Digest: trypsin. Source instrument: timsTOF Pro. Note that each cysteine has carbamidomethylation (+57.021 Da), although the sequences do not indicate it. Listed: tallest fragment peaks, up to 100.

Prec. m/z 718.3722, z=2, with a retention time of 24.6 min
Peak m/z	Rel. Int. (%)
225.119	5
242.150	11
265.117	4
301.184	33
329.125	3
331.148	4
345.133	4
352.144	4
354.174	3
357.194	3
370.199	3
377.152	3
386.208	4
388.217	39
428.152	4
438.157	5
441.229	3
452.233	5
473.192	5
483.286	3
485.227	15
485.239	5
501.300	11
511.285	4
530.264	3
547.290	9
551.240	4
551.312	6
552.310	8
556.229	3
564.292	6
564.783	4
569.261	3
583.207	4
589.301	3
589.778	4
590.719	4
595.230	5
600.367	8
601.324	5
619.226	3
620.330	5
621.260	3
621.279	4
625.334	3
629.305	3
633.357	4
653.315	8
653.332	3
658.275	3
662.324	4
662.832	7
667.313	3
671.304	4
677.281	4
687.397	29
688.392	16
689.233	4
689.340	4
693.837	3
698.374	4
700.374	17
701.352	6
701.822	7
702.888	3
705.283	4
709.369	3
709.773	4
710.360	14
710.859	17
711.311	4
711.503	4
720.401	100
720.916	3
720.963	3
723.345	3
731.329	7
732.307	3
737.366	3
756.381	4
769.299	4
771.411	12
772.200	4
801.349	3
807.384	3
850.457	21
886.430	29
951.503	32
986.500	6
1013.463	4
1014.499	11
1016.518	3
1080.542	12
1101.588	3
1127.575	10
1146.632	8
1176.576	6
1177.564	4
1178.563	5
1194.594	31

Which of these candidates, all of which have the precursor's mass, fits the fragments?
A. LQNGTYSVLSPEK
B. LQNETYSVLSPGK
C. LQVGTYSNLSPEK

B (LQNETYSVLSPGK). Matching the b and y ions to the spectrum gives 3 for A, 11 for B and 2 for C.

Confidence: 99%
Peak identities: 225.119 b2-NH3 | 242.150 b2 | 301.184 y3 | 352.144 int TYS | 370.199 y4-H2O | 388.217 y4 | 473.192 int QNET | 483.286 y5-H2O | 485.239 b4 | 501.300 y5 | 569.261 b5-NH3 | 600.367 y6 | 653.315 y12-NH3^2 | 687.397 y7 | 709.369 parent-H2O^2 | 731.329 b6-H2O | 732.307 b6-NH3 | 850.457 y8 | 951.503 y9 | 1080.542 y10 | 1176.576 y11-H2O | 1177.564 y11-NH3 | 1178.563 y11-NH3 isotope | 1194.594 y11